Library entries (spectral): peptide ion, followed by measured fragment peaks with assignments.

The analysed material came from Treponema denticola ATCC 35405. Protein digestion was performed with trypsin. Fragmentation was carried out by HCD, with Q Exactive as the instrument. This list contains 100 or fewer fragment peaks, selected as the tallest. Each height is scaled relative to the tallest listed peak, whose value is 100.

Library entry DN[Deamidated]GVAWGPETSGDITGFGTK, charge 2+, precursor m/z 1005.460
  (120.081 32) <Imm-F>
  (127.087 9) <internal-GP-CO>
  (129.102 33) <y1-H2O+>
  (130.065 10)
  (130.086 6) <y1-NH3+>
  (132.081 8)
  (136.076 11)
  (147.113 14) <y1+>
  (155.082 14) <internal-GP>
  (157.097 8) <internal-GV>
  (157.134 10)
  (159.092 38) <Imm-W>
  (169.097 7)
  (170.060 5)
  (185.129 9)
  (187.087 10)
  (199.108 12) <internal-PE-CO>
  (201.124 6)
  (215.139 5) <internal-IT>
  (226.119 8)
  (227.102 26) <internal-PE>
  (228.134 7) <internal-GVA>
  (230.130 11) <internal-AW-CO>
  (231.061 36) <b2+>
  (244.130 9)
  (248.161 8) <y2+>
  (252.135 6)
  (254.114 9)
  (256.130 8)
  (258.125 19) <internal-AW>
  (260.088 5) <a3+>
  (270.072 7) <b3-H2O+>
  (270.145 8)
  (272.124 24) <internal-N[Deamidated]GV>
  (277.118 10)
  (282.108 5)
  (284.125 15) <internal-GPE>
  (284.175 8)
  (287.099 8)
  (287.173 6) <y3-H2O+>
  (288.083 100) <b3+>
  (305.182 29) <y3+>
  (310.140 11) <internal-PET-H2O>
  (312.172 7)
  (314.097 7)
  (315.143 6) <internal-AWG>
  (323.135 16)
  (328.151 12) <internal-PET>
  (341.108 6)
  (341.146 25)
  (343.161 10) <internal-N[Deamidated]GVA>
  (345.142 5)
  (359.119 11)
  (359.157 35) <a4+>
  (361.136 6) <internal-TSGD>
  (367.162 7)
  (369.140 11) <b4-H2O+>
  (385.173 9) <internal-GPET>
  (387.151 39) <b4+>
  (412.183 10)
  (413.166 6)
  (424.221 11)
  (429.141 20)
  (430.195 15) <a5+>
  (440.177 11) <b5-H2O+>
  (452.251 18) <y4+>
  (458.188 21) <b5+>
  (474.226 6)
  (500.217 9)
  (509.273 43) <y5+>
  (523.288 6)
  (528.209 11)
  (537.782 6)
  (569.219 6)
  (587.230 15) <internal-PETSGD>
  (592.310 8) <y6-H2O+>
  (598.256 5)
  (599.246 7)
  (610.320 53) <y6+>
  (626.247 8)
  (644.259 12)
  (655.316 8) <y13++>
  (701.290 9) <b7+>
  (718.425 9)
  (723.404 32) <y7+>
  (838.430 9) <y8+>
  (895.453 25) <y9+>
  (982.484 27) <y10+>
  (1074.556 7)
  (1083.532 26) <y11+>
  (1212.573 7) <y12+>
  (1242.646 16)
  (1309.629 26) <y13+>
  (1343.691 5)
  (1344.696 6)
  (1348.639 8) <y14-H2O+>
  (1366.650 41) <y14+>
  (1456.777 5)
  (1552.729 7) <y15+>
  (1553.732 8) <y15+ isotope>
Match probability: 95%

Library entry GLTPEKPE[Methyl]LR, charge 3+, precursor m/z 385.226
  (120.081 15)
  (127.087 2)
  (129.102 88)
  (130.086 14)
  (130.097 2)
  (136.076 11)
  (143.118 77) <a2+>
  (143.130 2)
  (147.113 21)
  (152.107 4)
  (153.102 6) <b2-H2O+>
  (155.082 7)
  (156.114 2)
  (157.109 2) <y1-H2O+>
  (157.134 12)
  (158.093 9) <y1-NH3+>
  (159.092 7)
  (171.113 27) <b2+>
  (173.093 6)
  (173.129 4)
  (175.104 2)
  (175.119 57) <y1+>
  (181.097 14) <internal-TP-H2O>
  (183.114 2)
  (183.150 13)
  (185.129 4)
  (187.108 3)
  (187.145 3) <internal-LT-CO>
  (195.114 3)
  (197.166 2)
  (199.108 32) <internal-TP>
  (199.125 2)
  (199.144 2)
  (201.124 3)
  (209.092 6) <internal-PE-H2O>
  (211.144 13)
  (213.123 8) <internal-PE[Methyl]-CO>
  (215.140 4) <internal-LT>
  (216.136 4) <y3++>
  (222.125 4)
  (226.155 10) <internal-KP>
  (227.103 17) <internal-PE>
  (227.139 2)
  (229.119 2)
  (229.155 2)
  (240.134 24) <internal-EK-H2O>
  (241.118 13) <internal-PE[Methyl]>
  (244.166 16) <a3+>
  (253.166 4)
  (255.146 8)
  (258.145 6) <internal-EK>
  (260.198 5)
  (264.661 8) <y4++>
  (266.117 2)
  (266.161 4)
  (271.176 8) <y2-NH3+>
  (272.173 4)
  (286.141 3)
  (288.203 9) <y2+>
  (293.185 7)
  (294.840 13) <y7+++>
  (310.141 4)
  (310.215 3)
  (312.157 2)
  (313.236 5)
  (320.196 2) <y5-NH3++>
  (323.207 2)
  (324.147 4)
  (327.168 2)
  (328.709 6) <y5++>
  (331.851 2)
  (340.154 2)
  (349.236 5)
  (354.203 5) <internal-PE[Methyl]L>
  (355.198 11) <internal-PEK>
  (357.179 2)
  (361.183 3)
  (361.224 3)
  (367.245 2)
  (368.231 2)
  (371.230 3)
  (375.226 6)
  (399.234 2)
  (423.747 4)
  (431.262 11) <y3+>
  (441.756 12) <y7++>
  (460.291 5)
  (488.307 5)
  (511.290 10) <y4-NH3+>
  (528.315 100) <y4+>
  (573.374 3)
  (585.364 5)
  (588.343 4)
  (622.363 2)
  (639.390 2) <y5-NH3+>
  (656.410 31) <y5+>
  (767.456 4)
  (768.437 4)
  (785.452 29) <y6+>
  (882.508 3) <y7+>
Match probability: 90%